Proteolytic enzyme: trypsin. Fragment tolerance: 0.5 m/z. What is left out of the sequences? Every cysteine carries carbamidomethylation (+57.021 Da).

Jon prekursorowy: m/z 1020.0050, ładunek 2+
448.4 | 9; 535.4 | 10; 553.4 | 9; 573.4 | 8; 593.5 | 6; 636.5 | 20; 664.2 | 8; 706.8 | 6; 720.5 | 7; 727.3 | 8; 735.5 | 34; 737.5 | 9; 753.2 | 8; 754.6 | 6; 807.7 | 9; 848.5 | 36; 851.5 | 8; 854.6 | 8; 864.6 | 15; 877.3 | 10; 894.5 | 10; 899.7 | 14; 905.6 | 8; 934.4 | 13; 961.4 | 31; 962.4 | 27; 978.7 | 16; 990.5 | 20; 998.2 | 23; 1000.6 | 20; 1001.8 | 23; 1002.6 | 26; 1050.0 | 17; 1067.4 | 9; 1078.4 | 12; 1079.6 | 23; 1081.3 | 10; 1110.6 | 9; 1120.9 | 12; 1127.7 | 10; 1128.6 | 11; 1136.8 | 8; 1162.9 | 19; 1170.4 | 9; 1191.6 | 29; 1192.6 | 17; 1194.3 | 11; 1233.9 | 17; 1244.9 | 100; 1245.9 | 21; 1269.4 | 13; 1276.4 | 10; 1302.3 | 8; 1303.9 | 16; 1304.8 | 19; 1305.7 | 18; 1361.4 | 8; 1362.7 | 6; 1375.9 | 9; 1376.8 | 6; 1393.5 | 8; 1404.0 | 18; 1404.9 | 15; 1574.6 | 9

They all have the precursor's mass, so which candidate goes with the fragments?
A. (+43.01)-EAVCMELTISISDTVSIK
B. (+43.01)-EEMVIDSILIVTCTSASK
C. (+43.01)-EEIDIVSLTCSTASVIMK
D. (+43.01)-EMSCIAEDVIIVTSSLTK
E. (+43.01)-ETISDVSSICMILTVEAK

D: (+43.01)-EMSCIAEDVIIVTSSLTK. Tally of matched b and y ions: 3 for A, 4 for B, 1 for C, 14 for D and 1 for E.

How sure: very likely, 90%
Labelled peaks: 448.4 -> y4, 535.4 -> y5, 636.5 -> y6, 664.2 -> b5, 735.5 -> y7 or b6, 848.5 -> y8, 864.6 -> b7, 934.4 -> y17(2+), 961.4 -> b8-H2O or y9, 1078.4 -> b9, 1191.6 -> b10, 1192.6 -> b10 iso1, 1304.8 -> y12 or b11, 1375.9 -> y13, 1376.8 -> y13 iso1